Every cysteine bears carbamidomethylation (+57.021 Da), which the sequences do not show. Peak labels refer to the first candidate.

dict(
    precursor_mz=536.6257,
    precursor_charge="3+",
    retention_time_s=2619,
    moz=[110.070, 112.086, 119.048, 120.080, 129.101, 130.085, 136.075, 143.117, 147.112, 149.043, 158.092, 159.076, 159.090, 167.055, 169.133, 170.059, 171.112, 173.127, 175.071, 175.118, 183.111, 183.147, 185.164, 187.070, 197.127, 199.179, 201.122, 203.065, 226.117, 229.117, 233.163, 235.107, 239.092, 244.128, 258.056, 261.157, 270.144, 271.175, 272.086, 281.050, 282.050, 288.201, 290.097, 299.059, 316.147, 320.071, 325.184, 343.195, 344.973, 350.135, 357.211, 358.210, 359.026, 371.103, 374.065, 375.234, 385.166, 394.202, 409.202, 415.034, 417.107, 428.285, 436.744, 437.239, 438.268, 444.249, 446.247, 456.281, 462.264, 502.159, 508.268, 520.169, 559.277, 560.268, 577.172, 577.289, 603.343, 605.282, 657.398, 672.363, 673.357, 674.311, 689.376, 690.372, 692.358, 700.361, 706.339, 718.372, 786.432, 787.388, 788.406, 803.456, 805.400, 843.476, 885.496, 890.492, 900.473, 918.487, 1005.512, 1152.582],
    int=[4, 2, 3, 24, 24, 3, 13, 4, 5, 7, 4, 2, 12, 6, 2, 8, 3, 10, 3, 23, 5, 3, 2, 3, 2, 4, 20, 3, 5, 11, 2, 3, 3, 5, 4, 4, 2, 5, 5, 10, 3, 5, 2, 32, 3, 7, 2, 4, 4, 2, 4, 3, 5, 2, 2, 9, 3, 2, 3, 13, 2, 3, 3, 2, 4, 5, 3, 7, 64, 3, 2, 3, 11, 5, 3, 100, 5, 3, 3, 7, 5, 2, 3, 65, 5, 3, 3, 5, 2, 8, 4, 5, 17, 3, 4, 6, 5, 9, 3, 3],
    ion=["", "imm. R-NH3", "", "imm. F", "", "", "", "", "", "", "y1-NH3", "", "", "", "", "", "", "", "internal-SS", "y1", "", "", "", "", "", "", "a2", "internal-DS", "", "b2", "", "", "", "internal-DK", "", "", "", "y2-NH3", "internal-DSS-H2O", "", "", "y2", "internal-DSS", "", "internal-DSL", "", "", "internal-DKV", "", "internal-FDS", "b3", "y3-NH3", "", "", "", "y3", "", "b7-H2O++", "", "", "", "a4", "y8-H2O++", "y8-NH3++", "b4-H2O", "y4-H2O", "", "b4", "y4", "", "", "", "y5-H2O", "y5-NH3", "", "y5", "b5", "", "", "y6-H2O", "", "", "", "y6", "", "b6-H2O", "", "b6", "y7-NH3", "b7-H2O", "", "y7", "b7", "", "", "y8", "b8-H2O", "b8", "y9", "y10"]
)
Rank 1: IDKVFDSLLDSSIR - near certain
PTMs: none; Molecular formula: C71H118N18O24; Theoretical neutral mass: 1606.8566 Da; Precursor error: -0.8 ppm; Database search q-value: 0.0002; Order not shown by the fragments: I1-D2

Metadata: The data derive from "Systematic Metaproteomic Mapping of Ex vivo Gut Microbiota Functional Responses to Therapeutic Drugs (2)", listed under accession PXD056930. The proteins had been digested by trypsin. Acquisition: HCD on Orbitrap Exploris 480.